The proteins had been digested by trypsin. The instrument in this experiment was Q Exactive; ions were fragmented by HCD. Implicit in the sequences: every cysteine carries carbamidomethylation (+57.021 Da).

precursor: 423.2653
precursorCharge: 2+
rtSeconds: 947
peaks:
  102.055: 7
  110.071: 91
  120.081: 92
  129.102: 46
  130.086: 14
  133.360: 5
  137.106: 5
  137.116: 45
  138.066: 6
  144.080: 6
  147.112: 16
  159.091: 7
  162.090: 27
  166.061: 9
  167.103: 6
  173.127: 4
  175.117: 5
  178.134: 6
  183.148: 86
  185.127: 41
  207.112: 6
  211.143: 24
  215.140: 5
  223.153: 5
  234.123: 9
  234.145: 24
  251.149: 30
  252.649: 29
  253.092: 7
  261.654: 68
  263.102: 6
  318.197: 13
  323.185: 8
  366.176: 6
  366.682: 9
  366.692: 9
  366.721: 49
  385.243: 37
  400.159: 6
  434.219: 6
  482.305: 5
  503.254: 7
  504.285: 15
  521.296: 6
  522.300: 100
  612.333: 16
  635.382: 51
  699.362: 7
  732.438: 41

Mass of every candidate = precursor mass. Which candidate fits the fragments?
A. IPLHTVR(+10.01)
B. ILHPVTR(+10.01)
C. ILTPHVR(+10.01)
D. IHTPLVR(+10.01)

Option A. A count of matched b and y ions gives 9 for A, 5 for B, 3 for C and 4 for D.

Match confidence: secure
Peak assignments:
mz,ion
185.13,y1
385.24,y3
522.30,y4
261.65,y4^2
635.38,y5
318.20,y5^2
732.44,y6
366.72,y6^2
211.14,b2
504.29,y4-H2O
252.65,y4-H2O^2
183.15,a2
223.15,internal-LH-CO
251.15,internal-LH
110.07,H immonium